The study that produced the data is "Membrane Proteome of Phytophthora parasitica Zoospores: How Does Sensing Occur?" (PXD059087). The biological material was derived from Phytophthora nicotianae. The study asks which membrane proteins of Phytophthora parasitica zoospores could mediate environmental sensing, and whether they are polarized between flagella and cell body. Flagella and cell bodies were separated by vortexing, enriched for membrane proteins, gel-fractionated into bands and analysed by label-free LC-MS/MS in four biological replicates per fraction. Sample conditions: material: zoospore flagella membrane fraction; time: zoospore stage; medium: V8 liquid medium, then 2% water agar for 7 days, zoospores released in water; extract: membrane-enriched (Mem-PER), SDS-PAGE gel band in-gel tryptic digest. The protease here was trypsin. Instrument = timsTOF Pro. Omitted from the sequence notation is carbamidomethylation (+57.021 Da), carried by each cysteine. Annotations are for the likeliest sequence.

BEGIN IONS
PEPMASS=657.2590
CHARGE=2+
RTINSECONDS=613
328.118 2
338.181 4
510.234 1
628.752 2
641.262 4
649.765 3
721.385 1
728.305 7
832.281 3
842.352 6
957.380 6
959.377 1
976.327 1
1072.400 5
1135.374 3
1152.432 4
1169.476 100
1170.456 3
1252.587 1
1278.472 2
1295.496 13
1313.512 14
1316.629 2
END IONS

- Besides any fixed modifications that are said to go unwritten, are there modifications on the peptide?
  No modification to report.

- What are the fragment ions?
  338.181: y2 +YR | 510.234: y4 +GD | 641.262: y5 +M | 728.305: y6 +S | 842.352: y7 +N | 957.380: y8 +D | 1072.400: y9 +D | 1169.476: y10 +P | 628.752: y11^2 +S | 976.327: b10 | 1152.432: y10-17 | 1313.512: p | 328.118: int(PDD)

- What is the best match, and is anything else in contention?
  GSPDDNSMGDYR, almost certain, 99%

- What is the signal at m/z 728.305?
  For m/z 728.305, the assignment is y6: the last 6 residues (SMGDYR), charge 1+.

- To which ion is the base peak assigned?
  The annotation at m/z 1169.476 is y10, which stands for the last 10 residues (PDDNSMGDYR), charge 1+.

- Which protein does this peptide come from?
  ORM1 protein 2 (AM587_10015394, W2L589), residues 65 to 76.